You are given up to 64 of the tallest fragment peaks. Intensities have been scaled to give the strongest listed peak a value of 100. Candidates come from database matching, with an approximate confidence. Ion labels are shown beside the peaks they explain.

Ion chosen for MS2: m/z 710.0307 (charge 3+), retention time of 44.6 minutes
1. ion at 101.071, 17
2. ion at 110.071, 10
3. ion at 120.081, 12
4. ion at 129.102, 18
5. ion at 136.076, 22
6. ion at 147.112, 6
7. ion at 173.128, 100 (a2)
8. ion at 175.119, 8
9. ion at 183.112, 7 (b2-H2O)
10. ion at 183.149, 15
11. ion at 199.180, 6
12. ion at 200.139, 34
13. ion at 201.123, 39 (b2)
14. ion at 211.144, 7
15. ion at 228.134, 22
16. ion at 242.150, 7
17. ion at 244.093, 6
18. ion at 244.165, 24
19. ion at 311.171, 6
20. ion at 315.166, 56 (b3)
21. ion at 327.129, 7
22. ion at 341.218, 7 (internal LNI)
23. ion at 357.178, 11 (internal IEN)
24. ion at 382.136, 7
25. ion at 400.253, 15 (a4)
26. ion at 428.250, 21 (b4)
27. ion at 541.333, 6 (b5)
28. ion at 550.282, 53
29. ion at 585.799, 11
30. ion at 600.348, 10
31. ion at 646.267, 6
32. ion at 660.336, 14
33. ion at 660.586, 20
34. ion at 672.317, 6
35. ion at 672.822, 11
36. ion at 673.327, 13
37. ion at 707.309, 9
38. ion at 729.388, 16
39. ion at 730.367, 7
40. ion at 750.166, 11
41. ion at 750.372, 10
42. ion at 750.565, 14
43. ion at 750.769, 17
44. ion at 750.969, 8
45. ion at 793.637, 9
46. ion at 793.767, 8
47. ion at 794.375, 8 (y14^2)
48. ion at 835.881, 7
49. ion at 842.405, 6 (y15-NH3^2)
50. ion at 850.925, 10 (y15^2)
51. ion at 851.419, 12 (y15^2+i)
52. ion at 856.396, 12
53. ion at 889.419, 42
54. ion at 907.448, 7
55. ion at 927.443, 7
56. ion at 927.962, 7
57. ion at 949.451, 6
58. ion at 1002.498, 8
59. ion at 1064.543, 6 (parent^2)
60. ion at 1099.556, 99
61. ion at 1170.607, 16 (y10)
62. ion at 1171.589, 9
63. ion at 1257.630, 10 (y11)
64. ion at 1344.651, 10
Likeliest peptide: SLNIIENSSAPIC(cam)EN(deam)KPKI, probability 0.90
Modifications: carbamidomethylation on C13 and deamidation on N15; Molecular formula: C91H154N24O32S; Calculated monoisotopic mass: 2127.0882 Da; From protein: Outer kinetochore KNL1 complex subunit KNL1 (KNL1, Q8NG31); Location: 1500-1518; Species: Homo sapiens; Order taken from the database: S1-L2, E6-S8, A10-I19

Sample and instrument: The biological material was derived from Homo sapiens. Conditions of this sample: extract: K-GG peptide immunoprecipitation; dose: 10 mg protein input. Fragmentation mode: HCD.